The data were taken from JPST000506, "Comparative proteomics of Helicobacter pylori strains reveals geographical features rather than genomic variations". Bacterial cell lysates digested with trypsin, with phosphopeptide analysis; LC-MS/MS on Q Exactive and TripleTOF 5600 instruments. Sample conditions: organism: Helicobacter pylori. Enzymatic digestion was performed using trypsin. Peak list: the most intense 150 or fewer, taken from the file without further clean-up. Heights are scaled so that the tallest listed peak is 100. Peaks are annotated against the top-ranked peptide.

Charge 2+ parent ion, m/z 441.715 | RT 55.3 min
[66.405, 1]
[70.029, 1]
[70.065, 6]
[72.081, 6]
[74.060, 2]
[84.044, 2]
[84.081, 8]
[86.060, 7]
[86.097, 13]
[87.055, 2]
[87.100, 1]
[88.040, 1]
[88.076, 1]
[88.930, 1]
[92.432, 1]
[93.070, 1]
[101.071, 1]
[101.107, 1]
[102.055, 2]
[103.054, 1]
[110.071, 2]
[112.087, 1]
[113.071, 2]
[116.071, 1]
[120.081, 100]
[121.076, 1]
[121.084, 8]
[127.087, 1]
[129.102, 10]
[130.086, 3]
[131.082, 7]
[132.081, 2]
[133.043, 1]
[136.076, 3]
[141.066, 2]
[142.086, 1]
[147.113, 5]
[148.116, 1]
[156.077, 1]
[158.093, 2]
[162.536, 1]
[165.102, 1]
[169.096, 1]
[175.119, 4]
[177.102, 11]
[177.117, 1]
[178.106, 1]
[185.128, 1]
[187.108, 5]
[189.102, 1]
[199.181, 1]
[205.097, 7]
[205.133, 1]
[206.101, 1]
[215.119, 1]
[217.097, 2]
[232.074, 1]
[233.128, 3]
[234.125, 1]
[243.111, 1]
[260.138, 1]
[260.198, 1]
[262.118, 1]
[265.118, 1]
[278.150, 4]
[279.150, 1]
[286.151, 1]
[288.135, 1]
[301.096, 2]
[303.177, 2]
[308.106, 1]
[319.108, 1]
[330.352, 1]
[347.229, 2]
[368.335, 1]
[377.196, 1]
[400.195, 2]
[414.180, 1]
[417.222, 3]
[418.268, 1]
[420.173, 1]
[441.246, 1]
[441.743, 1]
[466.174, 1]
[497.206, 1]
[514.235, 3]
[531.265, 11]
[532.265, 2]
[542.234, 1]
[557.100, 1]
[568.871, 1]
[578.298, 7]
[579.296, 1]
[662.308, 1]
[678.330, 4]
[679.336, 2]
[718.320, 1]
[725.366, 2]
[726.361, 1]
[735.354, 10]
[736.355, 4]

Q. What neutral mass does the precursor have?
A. Result 881.415 Da; calc: (m/z − 1.00728) × 2.

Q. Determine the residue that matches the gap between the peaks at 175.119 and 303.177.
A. The step is 128.058; glutamine (Q) has residue mass 128.059 and matches it.

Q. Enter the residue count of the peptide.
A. Residue count: 7.

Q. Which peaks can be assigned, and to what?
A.
175.119: y1
303.177: y2
417.222: y3
531.265: y4
678.330: y5
735.354: y6
205.097: b2
158.093: y1-NH3
286.151: y2-NH3
400.195: y3-NH3
514.235: y4-NH3
718.320: y6-NH3
177.102: a2
234.125: FN-CO internal
243.111: NQ internal
262.118: FN internal
84.044: immonium Q-NH3
87.055: immonium N
101.071: immonium Q
112.087: immonium R-NH3
120.081: immonium F
121.084: immonium F M+1
178.106: a2 M+1
206.101: b2 M+1
532.265: y4 M+1
679.336: y5 M+1
736.355: y6 M+1

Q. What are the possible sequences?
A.
1. FGFNNQR | 99%

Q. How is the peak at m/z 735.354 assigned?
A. It is y6 at m/z 735.354: the last 6 residues (GFNNQR), charge 1+.

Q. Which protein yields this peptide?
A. Outer membrane beta-barrel protein HofD (hofD, A0A518YFP5, Helicobacter pylori), residues 61 to 67 (shared; other genes: 15).

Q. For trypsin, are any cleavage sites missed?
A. None present.

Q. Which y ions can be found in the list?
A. y1, y2, y3, y4, y5 and y6.